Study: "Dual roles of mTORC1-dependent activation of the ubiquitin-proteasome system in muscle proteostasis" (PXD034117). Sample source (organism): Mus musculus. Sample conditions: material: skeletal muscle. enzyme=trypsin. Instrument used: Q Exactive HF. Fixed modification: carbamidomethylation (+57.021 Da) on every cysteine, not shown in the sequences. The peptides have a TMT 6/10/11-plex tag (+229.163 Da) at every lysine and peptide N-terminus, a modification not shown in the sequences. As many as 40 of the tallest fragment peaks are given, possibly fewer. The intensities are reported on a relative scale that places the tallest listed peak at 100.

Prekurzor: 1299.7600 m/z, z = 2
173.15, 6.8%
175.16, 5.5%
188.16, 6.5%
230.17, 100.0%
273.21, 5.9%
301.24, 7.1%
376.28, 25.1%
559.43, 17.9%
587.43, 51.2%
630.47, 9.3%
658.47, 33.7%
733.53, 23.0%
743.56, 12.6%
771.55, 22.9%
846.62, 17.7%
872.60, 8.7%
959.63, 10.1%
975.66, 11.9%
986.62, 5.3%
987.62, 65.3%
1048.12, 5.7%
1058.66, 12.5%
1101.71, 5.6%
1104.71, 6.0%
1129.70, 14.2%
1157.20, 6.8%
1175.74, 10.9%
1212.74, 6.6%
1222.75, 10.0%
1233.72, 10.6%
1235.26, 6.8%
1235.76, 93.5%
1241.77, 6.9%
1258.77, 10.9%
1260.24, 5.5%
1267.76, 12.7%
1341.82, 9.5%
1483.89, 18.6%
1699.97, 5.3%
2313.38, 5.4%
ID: KAITDAAM(ox)M(ox)AEELKK 0.99
Modified residues: oxidation on M8 and oxidation on M9 | Chemical formula: C102[13C]16H204N22[15N]4O33S2 | Monoisotopic mass: 2597.4944 Da | Error: +4.3 ppm | Share of listed intensity explained: 69% | Backbone bonds with an ion: 13 of 14 | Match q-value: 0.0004 | Observed mass: 2597.505 Da
Peak identities: [(230.17, "whole tag"), (376.28, "y1"), (559.43, "a1"), (587.43, "b1"), (630.47, "a2"), (658.47, "b2"), (733.53, "y2"), (743.56, "a3"), (771.55, "b3"), (846.62, "y3"), (872.60, "b4"), (959.63, "a5"), (975.66, "y4"), (987.62, "b5"), (1058.66, "b6"), (1101.71, "a7"), (1104.71, "y5"), (1129.70, "b7"), (1175.74, "y6"), (1212.74, "b8-CH4SO"), (1258.77, "y7-CH4SO"), (1267.76, "p-CH4SO(2+)")]